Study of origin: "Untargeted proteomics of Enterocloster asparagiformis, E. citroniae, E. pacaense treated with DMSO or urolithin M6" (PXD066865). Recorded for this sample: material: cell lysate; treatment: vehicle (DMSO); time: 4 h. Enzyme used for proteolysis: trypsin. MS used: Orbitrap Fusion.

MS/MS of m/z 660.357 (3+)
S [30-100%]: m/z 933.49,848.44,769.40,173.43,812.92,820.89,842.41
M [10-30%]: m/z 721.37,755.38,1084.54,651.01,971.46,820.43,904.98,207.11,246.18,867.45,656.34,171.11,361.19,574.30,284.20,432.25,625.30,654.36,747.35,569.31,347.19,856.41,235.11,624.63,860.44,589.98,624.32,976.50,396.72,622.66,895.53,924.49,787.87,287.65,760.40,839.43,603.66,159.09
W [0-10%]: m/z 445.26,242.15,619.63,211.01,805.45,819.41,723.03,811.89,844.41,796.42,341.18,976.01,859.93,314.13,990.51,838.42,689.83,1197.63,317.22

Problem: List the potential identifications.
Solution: IGLASPDKILEWSHGEVK
Assignment confidence: 0.99

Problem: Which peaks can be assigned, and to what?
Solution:
933.49: y17²⁺
848.44: y15²⁺
769.40: y13²⁺
812.92: y14²⁺
842.41: y7
1084.54: y9
971.46: y8
904.98: y16²⁺
246.18: y2
867.45: b16²⁺
656.34: y6
171.11: b2
284.20: b3
432.25: y4
654.36: precursor-H2O³⁺
569.31: y5
622.66: y17³⁺
895.53: b9
924.49: y17-H2O²⁺
760.40: y13-H2O²⁺
839.43: y15-H2O²⁺
603.66: y16³⁺
159.09: Imm-W
242.15: int. GLA
341.18: int. PDK
1197.63: y10